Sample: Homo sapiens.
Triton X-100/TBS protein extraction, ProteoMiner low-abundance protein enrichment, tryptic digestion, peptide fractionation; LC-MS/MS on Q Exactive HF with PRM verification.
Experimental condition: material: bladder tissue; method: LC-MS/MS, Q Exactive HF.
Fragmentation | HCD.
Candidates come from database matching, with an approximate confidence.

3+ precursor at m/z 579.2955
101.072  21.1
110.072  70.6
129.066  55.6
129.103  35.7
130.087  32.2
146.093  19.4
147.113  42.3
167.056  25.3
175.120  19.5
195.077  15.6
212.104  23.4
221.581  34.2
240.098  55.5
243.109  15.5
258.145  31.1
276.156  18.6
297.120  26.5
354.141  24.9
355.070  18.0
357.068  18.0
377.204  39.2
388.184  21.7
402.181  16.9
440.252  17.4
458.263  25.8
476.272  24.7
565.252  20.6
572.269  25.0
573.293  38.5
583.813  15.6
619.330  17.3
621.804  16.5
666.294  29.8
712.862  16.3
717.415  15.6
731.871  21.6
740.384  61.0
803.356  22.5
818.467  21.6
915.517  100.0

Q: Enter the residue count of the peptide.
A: 17 residues long.

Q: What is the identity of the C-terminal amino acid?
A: Residue: lysine (K).

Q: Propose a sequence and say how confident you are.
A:
1) QQGGQANHPTAAVVTEK - secure

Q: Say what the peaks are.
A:
101.072	a1
110.072	immonium H
129.103	y1-H2O
130.087	y1-NH3
147.113	y1
240.098	b2-NH3
243.109	int(QGG)
258.145	y2-H2O
276.156	y2
297.120	b3-NH3
354.141	b4-NH3
377.204	y3
402.181	b8-H2O++
440.252	int(PTAAV)
458.263	y9++
476.272	y4
572.269	b12-H2O++
573.293	precursor-H2O+++
583.813	y11++
619.330	y12++
621.804	b13-H2O++
666.294	b7-H2O
717.415	y7
731.871	y15-NH3++
740.384	y15++
803.356	b8-H2O
818.467	y8
915.517	y9